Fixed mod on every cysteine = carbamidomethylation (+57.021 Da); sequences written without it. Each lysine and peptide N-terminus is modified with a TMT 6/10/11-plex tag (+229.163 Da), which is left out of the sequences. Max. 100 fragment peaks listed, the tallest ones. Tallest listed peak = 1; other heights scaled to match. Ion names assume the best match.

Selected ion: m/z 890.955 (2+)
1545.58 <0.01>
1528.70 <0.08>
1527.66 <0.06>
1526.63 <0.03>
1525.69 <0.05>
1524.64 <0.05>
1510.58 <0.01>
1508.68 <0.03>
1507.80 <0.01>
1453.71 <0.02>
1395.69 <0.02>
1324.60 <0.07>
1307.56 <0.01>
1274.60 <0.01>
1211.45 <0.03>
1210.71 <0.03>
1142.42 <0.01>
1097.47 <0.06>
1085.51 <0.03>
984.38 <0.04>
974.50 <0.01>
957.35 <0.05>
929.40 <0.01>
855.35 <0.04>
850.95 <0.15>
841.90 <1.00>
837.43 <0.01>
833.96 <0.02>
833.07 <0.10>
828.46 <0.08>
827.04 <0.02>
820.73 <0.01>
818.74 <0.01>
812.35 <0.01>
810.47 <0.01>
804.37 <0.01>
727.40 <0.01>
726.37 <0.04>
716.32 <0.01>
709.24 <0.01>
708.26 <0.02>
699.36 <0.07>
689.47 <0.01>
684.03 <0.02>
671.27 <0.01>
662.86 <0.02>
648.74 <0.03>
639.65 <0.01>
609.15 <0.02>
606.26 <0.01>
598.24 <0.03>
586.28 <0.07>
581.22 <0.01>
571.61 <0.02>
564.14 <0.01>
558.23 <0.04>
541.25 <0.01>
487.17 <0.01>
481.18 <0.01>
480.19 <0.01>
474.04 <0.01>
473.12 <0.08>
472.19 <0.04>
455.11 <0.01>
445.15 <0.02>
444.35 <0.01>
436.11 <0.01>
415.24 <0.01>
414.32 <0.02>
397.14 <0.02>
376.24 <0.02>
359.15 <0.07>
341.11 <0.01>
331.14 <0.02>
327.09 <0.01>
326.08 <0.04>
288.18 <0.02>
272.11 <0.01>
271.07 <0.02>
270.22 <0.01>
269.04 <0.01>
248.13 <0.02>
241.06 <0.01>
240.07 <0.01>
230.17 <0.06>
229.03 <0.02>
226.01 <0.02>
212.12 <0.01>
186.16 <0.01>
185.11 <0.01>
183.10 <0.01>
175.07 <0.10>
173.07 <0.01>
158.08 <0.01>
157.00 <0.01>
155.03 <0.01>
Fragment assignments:
y1 175.07
y4 472.19
b2 473.12
b3 586.28
b4 699.36
b5 828.46
b6 957.35
b7 1085.51
y5-H3PO4 541.25
y7-H3PO4 726.37
y8-H3PO4 855.35
y9-H3PO4 984.38
y10-H3PO4 1097.47
y11-H3PO4 1210.71
b9-H3PO4 1211.45
b11-H3PO4 1395.69
b12-H3PO4 1508.68
a1 331.14
a3 558.23
p-H3PO4++ 841.90
b2 iso1 474.04
y7-H3PO4 iso1 727.40
Match: ENLLEEQGS(+79.97)IALR (high)
Chemical formula: C70[13C]4H127N19[15N]O28P; Monoisotopic mass: 1779.8971 Da; Intensity explained: 53%; Bonds covered: 8 of 12; Source protein: Spectrin alpha chain, non-erythrocytic 1 (SPTAN1, Q13813)

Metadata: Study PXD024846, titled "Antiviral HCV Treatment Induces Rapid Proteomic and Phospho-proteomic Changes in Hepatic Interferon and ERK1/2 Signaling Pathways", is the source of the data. The biological source of the sample is Homo sapiens. Sample details: material: liver biopsy; clinical group: chronic hepatitis C virus infection; treatment: before and after direct-acting antiviral therapy mixed in TMT plex. Spectrometer: Orbitrap Fusion. The fragment scans are low resolution (about ±0.5 m/z).